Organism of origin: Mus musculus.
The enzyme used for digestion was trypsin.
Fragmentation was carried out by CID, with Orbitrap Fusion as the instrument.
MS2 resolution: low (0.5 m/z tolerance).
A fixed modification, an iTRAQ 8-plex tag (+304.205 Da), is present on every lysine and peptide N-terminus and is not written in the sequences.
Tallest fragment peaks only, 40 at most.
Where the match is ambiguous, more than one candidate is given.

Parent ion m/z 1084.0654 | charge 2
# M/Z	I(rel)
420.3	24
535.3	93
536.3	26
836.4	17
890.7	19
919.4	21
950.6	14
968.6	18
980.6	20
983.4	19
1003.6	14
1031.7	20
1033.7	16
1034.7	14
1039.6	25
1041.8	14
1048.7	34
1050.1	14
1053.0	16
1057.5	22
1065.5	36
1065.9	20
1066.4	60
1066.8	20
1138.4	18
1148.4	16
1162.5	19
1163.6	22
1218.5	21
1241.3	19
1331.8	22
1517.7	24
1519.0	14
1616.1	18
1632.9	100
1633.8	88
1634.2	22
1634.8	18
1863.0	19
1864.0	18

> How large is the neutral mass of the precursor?
Neutral mass: 2166.116 Da; formula: (m/z − 1.00728) × 2.

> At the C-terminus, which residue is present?
The residue is lysine (K).

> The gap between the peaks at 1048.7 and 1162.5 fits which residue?
The step is 113.8; asparagine (N) has residue mass 114.0 and matches it.

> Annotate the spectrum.
ion	m/z
b1	420.3
b2	535.3
b2 iso1	536.3
y5	836.4
y7-NH3	1031.7
y7	1048.7
y8	1162.5
b9	1218.5
b10	1331.8
b12	1517.7
y13	1632.9
y13 iso1	1633.8

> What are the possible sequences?
DDPSQSANVLGEAQK
Confidence: 99%